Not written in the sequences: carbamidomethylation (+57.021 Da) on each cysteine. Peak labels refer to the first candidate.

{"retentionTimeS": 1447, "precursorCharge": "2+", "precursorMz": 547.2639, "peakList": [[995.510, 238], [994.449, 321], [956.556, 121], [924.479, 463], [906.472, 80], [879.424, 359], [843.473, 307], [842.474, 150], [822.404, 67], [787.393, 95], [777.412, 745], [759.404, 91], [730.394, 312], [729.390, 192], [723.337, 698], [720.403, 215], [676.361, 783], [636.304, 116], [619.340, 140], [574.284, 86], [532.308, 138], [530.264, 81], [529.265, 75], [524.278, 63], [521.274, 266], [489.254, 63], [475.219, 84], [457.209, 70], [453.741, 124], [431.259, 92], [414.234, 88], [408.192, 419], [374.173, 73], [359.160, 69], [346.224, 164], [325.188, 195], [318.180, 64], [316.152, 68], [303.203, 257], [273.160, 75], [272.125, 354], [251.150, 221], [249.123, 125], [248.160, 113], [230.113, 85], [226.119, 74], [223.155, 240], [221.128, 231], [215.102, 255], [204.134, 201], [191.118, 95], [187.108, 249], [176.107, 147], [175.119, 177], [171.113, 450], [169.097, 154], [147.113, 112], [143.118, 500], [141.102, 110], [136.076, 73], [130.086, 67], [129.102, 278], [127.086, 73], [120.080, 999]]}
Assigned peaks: 147.113 is y1+; 248.160 is y2+; 408.192 is y3+; 521.274 is y4+; 636.304 is y5+; 723.337 is y6+; 822.404 is y7+; 879.424 is y8+; 994.449 is y9+; 215.102 is b2+; 272.125 is b3+; 129.102 is y1-H2O+; 130.086 is y1-NH3+; 187.108 is a2+; 316.152 is SDI internal
Rank 1: VDGVSDICTK - secure
Theoretical neutral mass: 1092.5121 Da; Precursor mass error: +1.0 ppm; Explained intensity: 28%; Bonds covered: 9 of 9; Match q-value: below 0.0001; Species: Mus musculus
Probably mixed in: VAFTGSTQVGK (2+, m/z 547.80): 171.113 is b2+; 204.134 is y2+; 303.203 is y3+; 318.180 is b3+; 431.259 is y4+; 532.308 is y5+; 619.340 is y6+; 676.361 is y7+; 777.412 is y8+; 924.479 is y9+; 995.510 is y10+

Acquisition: Derived from Mus musculus. Conditions of this sample: material: liver; extract: carbamyl-lysine peptide immunoenrichment. Digestion was done with trypsin. The instrument in this experiment was Orbitrap Fusion Lumos; ions were fragmented by HCD.